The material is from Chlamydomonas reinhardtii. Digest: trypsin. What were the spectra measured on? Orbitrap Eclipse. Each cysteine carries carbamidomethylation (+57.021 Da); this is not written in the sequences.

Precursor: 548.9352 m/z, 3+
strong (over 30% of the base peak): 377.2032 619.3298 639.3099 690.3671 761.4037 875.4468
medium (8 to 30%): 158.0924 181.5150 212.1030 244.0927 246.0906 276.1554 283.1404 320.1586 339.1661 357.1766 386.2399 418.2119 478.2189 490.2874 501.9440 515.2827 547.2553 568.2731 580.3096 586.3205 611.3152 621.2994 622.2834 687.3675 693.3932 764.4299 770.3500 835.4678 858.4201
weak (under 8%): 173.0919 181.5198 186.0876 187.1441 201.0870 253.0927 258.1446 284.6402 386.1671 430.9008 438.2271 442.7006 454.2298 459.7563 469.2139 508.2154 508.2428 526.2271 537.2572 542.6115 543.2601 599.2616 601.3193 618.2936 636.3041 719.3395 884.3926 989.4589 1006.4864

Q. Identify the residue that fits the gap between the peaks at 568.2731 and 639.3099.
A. Difference 71.0368, in line with alanine (A) (residue mass 71.0371).

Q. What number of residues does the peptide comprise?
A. Peptide length = 15 residues.

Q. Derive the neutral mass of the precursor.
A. It comes to 1643.784 Da, via (m/z − 1.00728) × 3.

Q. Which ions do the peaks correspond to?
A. y2 (276.1554), y3 (377.2032), y4 (490.2874), y5 (619.3298), y6 (690.3671), y7 (761.4037), y8 (875.4468), y8²⁺ (438.2271), y9 (1006.4864), b2 (244.0927), b3 (357.1766), b4 (454.2298), b5 (568.2731), b6 (639.3099), b7 (770.3500), b8 (884.3926), y2-H2O (258.1446), y5-H2O (601.3193), y8-NH3 (858.4201), y9-NH3 (989.4589), y12-NH3²⁺ (636.3041), b3-H2O (339.1661), b6-H2O (621.2994), b6-NH3 (622.2834), a6 (611.3152), parent-NH3³⁺ (543.2601), internal NA-CO (158.0924), internal AE-CO (173.0919), internal NA (186.0876), internal AE (201.0870), internal PN (212.1030), internal MN (246.0906), internal PNA (283.1404), internal NAAE (386.1671), internal PNAMNA (599.2616)

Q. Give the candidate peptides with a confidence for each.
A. QDLPNAMNAAEITEK - very high

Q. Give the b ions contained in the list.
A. b2, b3, b4, b5, b6, b7 and b8.